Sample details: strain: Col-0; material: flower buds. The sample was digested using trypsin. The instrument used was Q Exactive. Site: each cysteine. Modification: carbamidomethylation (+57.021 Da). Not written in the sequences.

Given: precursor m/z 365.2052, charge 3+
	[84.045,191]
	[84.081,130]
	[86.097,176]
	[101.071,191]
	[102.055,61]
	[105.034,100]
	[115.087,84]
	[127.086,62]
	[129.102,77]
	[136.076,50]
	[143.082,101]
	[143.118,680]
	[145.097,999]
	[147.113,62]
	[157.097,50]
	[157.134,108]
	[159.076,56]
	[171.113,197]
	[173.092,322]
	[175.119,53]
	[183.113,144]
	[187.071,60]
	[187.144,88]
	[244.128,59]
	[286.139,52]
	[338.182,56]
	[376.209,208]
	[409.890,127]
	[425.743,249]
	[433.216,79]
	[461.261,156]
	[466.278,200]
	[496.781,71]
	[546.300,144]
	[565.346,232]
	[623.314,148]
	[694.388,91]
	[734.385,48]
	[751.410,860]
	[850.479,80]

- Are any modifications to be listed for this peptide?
  No.

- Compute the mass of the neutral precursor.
  1092.594 Da, the result of (m/z minus 1.00728) times 3.

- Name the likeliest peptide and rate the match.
  TAAVGEVYRK (secure, 99%)

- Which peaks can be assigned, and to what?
  145.097	a2
751.410	y6
143.118	internal-AV-CO
173.092	b2
425.743	y7^2
565.346	y4
376.209	y6^2
466.278	y3
171.113	internal-AV
84.045	imm(E-H2O)
461.261	y8^2
84.081	imm(K-NH3)
143.082	internal-AA
694.388	y5
115.087	internal-AA-CO
850.479	y7
129.102	y1-H2O
496.781	y9^2
147.113	y1
102.055	imm(E)
187.071	internal-GE
244.128	b3
159.076	internal-GE-CO
286.139	internal-VGE
136.076	imm(Y)
157.097	internal-VG
734.385	y6-NH3

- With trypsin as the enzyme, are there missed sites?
  After R9; 1 in total.